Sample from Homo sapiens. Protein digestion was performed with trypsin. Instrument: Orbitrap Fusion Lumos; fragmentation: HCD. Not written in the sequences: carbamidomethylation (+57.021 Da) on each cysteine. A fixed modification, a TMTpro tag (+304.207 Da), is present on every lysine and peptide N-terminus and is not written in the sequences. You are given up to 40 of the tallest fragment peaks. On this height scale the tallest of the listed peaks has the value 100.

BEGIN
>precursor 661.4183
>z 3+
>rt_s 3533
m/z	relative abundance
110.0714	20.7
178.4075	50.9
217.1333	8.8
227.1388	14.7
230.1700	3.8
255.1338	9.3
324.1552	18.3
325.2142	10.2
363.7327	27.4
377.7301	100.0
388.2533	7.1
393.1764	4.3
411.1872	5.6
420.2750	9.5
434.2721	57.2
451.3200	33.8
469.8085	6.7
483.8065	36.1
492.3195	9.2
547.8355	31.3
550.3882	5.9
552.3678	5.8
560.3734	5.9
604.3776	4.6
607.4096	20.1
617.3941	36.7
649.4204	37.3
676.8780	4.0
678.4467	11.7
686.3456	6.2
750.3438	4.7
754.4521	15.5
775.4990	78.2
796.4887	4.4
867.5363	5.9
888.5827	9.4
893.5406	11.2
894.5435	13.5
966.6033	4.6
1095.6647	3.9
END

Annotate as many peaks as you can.
451.32: y1; 550.39: y2; 607.41: y3; 678.45: y4; 775.50: y5; 388.25: y5^2; 888.58: y6; 560.37: b3; 617.39: b4; 754.45: b5; 377.73: b5^2; 867.54: b6; 434.27: b6^2; 966.60: b7; 483.81: b7^2; 547.84: b8^2; 604.38: b9^2; 110.07: H immonium

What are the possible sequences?
LAAGHLVQLPAGVK
Match confidence: 0.99

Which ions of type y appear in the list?
y1, y2, y3, y4, y5 and y6.